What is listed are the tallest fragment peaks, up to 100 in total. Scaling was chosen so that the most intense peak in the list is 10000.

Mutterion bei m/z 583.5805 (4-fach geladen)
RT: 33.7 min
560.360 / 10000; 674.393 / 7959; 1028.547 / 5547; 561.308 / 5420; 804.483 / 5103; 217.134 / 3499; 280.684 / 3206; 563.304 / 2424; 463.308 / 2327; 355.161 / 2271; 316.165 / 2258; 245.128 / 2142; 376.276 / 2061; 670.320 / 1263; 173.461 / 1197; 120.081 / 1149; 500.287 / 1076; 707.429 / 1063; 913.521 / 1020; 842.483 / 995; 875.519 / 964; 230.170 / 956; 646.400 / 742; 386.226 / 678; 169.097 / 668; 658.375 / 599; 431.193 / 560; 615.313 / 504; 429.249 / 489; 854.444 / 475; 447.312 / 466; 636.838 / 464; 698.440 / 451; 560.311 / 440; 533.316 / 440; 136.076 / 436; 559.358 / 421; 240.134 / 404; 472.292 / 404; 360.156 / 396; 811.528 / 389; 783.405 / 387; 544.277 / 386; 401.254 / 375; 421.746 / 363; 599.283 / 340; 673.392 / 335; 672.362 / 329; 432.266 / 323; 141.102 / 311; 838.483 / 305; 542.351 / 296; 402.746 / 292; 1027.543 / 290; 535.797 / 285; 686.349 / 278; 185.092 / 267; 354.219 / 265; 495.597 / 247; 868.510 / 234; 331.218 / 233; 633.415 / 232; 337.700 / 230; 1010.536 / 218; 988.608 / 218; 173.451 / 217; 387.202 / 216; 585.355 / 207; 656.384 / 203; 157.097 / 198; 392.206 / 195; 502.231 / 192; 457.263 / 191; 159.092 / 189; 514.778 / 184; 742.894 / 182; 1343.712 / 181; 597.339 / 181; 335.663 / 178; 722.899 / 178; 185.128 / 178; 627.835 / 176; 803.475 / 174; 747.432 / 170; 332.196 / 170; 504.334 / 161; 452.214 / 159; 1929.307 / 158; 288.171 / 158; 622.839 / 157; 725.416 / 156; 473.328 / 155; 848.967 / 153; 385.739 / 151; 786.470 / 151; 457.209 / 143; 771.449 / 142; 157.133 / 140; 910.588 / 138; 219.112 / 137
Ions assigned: 376.276 y1 +K(tmt), 463.308 y2 +S, 560.360 y3 +P, 280.684 y3++, 707.429 y4 +F, 354.219 y4++, 804.483 y5 +P, 402.746 y5++, 875.519 y6 +A, 988.608 y7 +L, 331.218 b1 +(tmt)-T, 432.266 b2 +T, 561.308 b3 +E, 674.393 b4 +L, 771.449 b5 +P, 842.483 b6 +A, 913.521 b7 +A, 1028.547 b8 +D, 1343.712 b11 +PFA, 542.351 y3-H2O, 786.470 y5-H2O, 656.384 b4-H2O, 1010.536 b8-H2O, 533.316 a3, 646.400 a4, 141.102 int PA-CO, 157.097 int PS-CO, 157.133 int AL-CO, 169.097 int PA, 185.092 int PS, 185.128 int AL, 217.134 int PF-CO, 219.112 int FA, 240.134 int PAA, 245.128 int PF, 316.165 int PFA, 332.196 int FAL, 355.161 int PAAD, 360.156 int DPF, 429.249 int PFAL, 431.193 int ADPF, 452.214 int PAADP, 500.287 int PFALA, 597.339 int PFALAP, 599.283 int PAADPF, 120.081 imm F, 230.170 whole tag
Putative peptide: (tmt)-TTELPAADPFALAPFPSK(tmt) (prob. 99%)
PTMs: a TMT 6/10/11-plex tag on the N-terminus and a TMT 6/10/11-plex tag on K18; Elemental formula: C104[13C]8H173N21[15N]2O30; Precursor mass error: +0.0 ppm; Matched intensity: 78%; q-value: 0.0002; Source protein: Uncharacterized protein FLJ45252 (Q6ZSR9); Location: 333-350; Taxon: Homo sapiens; Observed mass: 2330.293 Da

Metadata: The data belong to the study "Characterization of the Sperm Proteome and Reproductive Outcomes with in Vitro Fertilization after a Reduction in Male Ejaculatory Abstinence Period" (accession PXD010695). Sample species: Homo sapiens. Sample details: material: sperm from semen; clinical group: normal. Proteolytic enzyme: trypsin. The mass spectrometer used was Orbitrap Fusion, with HCD as the fragmentation method.